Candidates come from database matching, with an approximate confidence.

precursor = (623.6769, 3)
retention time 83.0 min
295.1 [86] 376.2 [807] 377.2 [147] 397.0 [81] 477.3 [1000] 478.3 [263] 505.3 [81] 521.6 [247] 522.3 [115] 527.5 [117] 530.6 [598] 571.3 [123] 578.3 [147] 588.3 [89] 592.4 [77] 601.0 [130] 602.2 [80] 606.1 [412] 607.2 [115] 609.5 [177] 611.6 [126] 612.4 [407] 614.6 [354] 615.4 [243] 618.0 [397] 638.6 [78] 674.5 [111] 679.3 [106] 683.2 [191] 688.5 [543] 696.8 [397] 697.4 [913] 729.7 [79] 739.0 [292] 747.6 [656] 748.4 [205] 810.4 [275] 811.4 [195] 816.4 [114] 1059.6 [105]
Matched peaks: 376.2 (y1 +K[TMT6plex]); 477.3 (y2 +T); 810.4 (y4 +WF); 527.5 (y6²⁺ +NE); 588.3 (b3 +TK[TMT6plex]E); 816.4 (b5 +EV); 1059.6 (b7 +NE); 530.6 (b7²⁺); 696.8 (b9²⁺ +WF); 747.6 (b10²⁺ +T); 571.3 (b3-NH3); 618.0 (precursor-H2O³⁺); 377.2 (y1+i); 478.3 (y2+i)
Match: TK[TMT6plex]EEVNEWFTK[TMT6plex] - 95%
Modifications: a TMT 6/10/11-plex tag on K2 and a TMT 6/10/11-plex tag on K11; Formula: C80[13C]8H135N17[15N]2O25; Calculated mass: 1868.0086 Da; Mass error: +0.2 ppm; Source protein: mRNA turnover protein 4 homolog (MRTO4, Q9UKD2); Protein positions: 108-118; Measured neutral mass: 1868.009 Da

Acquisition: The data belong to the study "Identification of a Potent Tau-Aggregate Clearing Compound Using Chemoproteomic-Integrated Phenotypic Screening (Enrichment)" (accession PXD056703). The biological source of the sample is Homo sapiens. Experimental condition: strain: SH-SY5Y; material: cell lysate; extract: streptavidin enrichment of probe-labelled proteins. Digested with trypsin. Tandem mass spectra were obtained on Orbitrap Fusion Lumos by means of CID fragmentation. Fragments were measured at unit resolution, so match them within 0.5 m/z.